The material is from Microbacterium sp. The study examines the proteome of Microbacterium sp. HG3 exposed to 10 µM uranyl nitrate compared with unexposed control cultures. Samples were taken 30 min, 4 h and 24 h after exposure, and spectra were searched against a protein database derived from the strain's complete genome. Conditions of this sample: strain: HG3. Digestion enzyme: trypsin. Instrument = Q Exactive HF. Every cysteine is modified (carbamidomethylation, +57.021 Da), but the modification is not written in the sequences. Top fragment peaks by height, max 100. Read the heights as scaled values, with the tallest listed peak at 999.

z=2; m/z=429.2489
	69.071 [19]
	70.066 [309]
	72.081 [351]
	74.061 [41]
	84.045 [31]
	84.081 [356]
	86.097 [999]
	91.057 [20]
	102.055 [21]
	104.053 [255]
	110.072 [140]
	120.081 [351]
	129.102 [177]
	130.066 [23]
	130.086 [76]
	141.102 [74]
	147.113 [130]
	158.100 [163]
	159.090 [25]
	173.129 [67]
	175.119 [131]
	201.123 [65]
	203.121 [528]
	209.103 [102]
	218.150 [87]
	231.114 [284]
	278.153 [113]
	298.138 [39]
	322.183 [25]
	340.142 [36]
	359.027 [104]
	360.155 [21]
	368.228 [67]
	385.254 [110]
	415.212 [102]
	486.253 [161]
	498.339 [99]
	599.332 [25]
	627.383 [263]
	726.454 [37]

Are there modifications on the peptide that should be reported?
Nope.

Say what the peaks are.
175.119  y1 +R
385.254  y3 +PI
498.339  y4 +I
627.383  y5 +E
726.454  y6 +V
231.114  b2 +MV
360.155  b3 +E
368.228  y3-NH3
203.121  a2
70.066  P immonium
72.081  V immonium
84.045  E-H2O immonium
86.097  L/I immonium
102.055  E immonium
104.053  M immonium

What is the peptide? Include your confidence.
MVEIPIR (prob. 99%)

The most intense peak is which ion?
m/z 86.097 is identified as L/I immonium, representing the immonium ion of leucine or isoleucine.

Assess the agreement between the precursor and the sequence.
Compared with the calculated m/z (429.2493), the error amounts to -0.9 ppm.

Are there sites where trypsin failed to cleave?
No, none.

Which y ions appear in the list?
y1, y3, y4, y5 and y6.